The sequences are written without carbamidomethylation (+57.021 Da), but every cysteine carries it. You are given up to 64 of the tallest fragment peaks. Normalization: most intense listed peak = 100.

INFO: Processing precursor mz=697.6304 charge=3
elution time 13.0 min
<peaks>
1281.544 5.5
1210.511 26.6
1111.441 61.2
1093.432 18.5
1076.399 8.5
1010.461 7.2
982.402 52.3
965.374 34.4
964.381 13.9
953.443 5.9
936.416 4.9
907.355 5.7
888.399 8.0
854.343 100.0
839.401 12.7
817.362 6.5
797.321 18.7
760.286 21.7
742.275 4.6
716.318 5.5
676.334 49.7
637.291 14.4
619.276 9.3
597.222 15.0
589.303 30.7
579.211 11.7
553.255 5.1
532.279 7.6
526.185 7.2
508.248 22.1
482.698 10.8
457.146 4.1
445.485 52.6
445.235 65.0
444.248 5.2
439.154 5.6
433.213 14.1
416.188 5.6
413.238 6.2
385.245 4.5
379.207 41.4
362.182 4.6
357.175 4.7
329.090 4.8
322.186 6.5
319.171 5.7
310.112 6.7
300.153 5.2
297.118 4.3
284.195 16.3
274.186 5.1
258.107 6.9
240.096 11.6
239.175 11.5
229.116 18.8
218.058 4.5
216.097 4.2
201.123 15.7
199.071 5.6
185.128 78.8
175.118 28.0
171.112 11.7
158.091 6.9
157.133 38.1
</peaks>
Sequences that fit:
#1 N[+0.9840]GHESAYFSSGNYSGVNSGR | 98%
Mods: deamidation on N1
Elemental formula: C87H123N27O34
Error: -1.5 ppm
Share of listed intensity explained: 23%
Bonds covered: 15 of 19
Order taken from the database: N1-H3, S18-G19
Annotation:
  175.118 y1+
  319.171 y3+
  433.213 y4+
  532.279 y5+
  589.303 y6+
  676.334 y7+
  839.401 y8+
  953.443 y9+
  1010.461 y10+
  310.112 b3+
  439.154 b4+
  526.185 b5+
  597.222 b6+
  760.286 b7+
  907.355 b8+
  158.091 y1-NH3+
  416.188 y4-NH3+
  936.416 y9-NH3+
  579.211 b6-H2O+
  742.275 b7-H2O+

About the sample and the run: Protease: trypsin. Acquisition details: instrument Q Exactive, fragmentation HCD.